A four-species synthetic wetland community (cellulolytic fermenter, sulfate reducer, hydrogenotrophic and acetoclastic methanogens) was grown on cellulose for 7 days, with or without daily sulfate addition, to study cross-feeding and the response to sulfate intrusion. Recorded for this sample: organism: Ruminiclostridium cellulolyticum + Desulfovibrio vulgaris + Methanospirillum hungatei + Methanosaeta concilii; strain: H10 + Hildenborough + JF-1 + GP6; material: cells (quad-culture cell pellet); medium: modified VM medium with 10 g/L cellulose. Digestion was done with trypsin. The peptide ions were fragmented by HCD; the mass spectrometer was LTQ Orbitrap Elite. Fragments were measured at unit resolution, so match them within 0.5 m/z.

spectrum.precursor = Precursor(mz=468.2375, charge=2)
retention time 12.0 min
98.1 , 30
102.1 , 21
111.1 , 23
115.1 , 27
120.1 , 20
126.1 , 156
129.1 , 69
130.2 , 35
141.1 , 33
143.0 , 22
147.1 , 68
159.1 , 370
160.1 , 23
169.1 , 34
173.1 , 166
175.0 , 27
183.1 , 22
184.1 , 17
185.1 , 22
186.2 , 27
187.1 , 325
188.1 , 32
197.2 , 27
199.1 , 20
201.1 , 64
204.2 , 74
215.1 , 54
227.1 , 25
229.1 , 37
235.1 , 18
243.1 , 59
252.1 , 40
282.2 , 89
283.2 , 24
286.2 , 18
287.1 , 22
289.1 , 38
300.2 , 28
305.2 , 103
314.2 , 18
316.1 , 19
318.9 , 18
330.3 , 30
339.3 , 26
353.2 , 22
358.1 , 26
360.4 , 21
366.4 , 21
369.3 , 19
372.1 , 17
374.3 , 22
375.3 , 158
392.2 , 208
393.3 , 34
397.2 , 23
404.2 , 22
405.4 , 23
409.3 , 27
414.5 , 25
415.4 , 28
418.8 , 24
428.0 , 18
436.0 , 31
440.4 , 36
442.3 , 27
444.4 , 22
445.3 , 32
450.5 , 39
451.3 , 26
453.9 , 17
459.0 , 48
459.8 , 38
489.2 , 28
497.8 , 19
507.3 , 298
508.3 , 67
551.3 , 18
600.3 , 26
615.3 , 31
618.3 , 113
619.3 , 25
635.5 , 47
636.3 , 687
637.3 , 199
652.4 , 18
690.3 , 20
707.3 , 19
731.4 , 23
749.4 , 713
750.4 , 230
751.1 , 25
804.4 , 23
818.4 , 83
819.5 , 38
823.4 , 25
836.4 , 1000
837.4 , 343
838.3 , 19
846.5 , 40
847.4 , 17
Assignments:
ion	m/z
y1 +K	147.1
y2 +G	204.2
y3 +T	305.2
y4 +S	392.2
y5 +D	507.3
y6 +E	636.3
y7 +I	749.4
y8 +S	836.4
b2 +VS	187.1
b3 +I	300.2
y1-H2O	129.1
y2-H2O	186.2
y4-H2O	374.3
y6-H2O	618.3
y7-H2O	731.4
y8-H2O	818.4
b2-H2O	169.1
b3-H2O	282.2
a2	159.1
y7 2+ or y4-NH3	375.3
y4 isotope	393.3
y5 isotope	508.3
y6 isotope	637.3
y7 isotope	750.4
y8 isotope	837.4
Match: VSIEDSTGK - 99%
Modifications: none
Chemical formula: C38H66N10O17
Explained intensity: 70%
Organism: Ruminiclostridium cellulolyticum